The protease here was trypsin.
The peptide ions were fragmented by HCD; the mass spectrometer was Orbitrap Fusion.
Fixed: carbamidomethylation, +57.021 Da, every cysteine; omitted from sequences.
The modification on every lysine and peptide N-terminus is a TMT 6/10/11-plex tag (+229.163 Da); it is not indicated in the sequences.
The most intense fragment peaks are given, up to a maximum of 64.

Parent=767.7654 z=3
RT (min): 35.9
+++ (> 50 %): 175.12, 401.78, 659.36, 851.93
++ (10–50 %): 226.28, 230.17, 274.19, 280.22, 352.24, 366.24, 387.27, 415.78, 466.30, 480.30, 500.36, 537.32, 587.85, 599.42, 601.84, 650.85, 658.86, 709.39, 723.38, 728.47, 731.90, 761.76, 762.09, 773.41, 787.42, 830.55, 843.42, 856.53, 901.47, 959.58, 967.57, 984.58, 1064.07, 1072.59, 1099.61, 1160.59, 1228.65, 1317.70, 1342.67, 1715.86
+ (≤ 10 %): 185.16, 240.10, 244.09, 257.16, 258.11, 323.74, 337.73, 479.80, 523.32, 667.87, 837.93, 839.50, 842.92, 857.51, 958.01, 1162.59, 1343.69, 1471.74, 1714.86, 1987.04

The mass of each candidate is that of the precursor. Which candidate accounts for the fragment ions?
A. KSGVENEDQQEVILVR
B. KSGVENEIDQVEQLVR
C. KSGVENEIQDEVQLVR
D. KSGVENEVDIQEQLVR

KSGVENEDQQEVILVR, listed as A.

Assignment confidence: secure
Peaks accounted for: b8++ 659.36, y1 175.12, b11++ 851.93, y8 984.58, prec-NH3+++ 762.09, b5++ 480.30, tag ion 230.17, b6++ 537.32, y6 728.47, y5 599.42, y9 1099.61, b10++ 787.42, b7++ 601.84, b9++ 723.38, b3++ 366.24, y4 500.36, y8-NH3 967.57, y7 856.53, y3 387.27, b4++ 415.78, y11 1342.67, b12++ 901.47, prec-H2O+++ 761.76, y2 274.19, b8-NH3++ 650.85, b4 830.55, b11-NH3++ 843.42, b8 1317.70, y15 isotope 1715.86, y10 1228.65, b5 959.58, y7-NH3 839.50, y2-NH3 257.16, y12 1471.74, y15 1714.86, internal-EN 244.09, b13++ 958.01, internal-QE-H2O 240.10, internal-QE 258.11, b2++ 337.73, b11-H2O++ 842.92